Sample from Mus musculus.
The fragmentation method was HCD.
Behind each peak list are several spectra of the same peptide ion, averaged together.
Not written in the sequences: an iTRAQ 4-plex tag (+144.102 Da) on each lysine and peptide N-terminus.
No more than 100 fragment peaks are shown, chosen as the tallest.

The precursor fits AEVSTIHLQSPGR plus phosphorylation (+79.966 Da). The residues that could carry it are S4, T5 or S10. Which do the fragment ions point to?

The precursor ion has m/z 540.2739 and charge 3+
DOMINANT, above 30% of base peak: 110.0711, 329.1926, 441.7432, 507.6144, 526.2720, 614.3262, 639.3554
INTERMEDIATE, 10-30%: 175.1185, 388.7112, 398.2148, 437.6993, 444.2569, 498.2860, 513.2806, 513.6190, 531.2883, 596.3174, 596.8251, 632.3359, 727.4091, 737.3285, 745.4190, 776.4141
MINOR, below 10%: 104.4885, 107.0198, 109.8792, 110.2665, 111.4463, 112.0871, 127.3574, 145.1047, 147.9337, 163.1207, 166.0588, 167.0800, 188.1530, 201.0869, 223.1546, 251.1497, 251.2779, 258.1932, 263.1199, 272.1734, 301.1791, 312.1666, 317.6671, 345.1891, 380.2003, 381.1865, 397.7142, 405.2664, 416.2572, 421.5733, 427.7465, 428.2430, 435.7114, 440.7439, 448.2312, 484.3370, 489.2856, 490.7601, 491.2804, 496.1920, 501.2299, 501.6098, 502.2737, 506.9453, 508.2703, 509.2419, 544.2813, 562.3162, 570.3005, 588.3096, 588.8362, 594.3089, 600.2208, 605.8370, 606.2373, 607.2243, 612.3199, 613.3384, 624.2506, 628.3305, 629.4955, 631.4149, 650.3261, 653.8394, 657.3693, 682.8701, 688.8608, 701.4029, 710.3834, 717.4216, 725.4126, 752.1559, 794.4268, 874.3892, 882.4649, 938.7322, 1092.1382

Compatible with b7++ at 441.7432, b5+ at 632.3359 and b6+ at 745.4190: S10. Not compatible: T5. When tested against b7++ at 441.7432, b5+ at 632.3359 and b6+ at 745.4190, the placement at S10 holds and the placement at S4 does not. The location is S10: AEVSTIHLQS(ph)PGR.

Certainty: 0.99
Ions assigned: 110.07 is Imm-H, 112.09 is Imm-R-NH3, 175.12 is y1+, 188.15 is a1+, 223.15 is int(IH-CO), 251.15 is int(IH), 312.17 is y3-NH3+, 329.19 is y3+, 345.19 is b2+, 388.71 is y7-H3PO4++, 398.21 is y4-H3PO4+, 416.26 is a3+, 437.70 is y7++, 441.74 is b7++, 444.26 is b3+, 496.19 is y4+, 498.29 is b8++, 507.61 is parent-H3PO4+++, 513.28 is b4-H2O+, 526.27 is y5-H3PO4+, 531.29 is b4+, 562.32 is b9++, 596.83 is b10-H3PO4++, 606.24 is y5-H2O+, 607.22 is y5-NH3+, 614.33 is b5-H2O+, 624.25 is y5+, 632.34 is b5+, 639.36 is y6-H3PO4+, 717.42 is a6+, 727.41 is b6-H2O+, 737.33 is y6+, 745.42 is b6+, 776.41 is y7-H3PO4+, 874.39 is y7+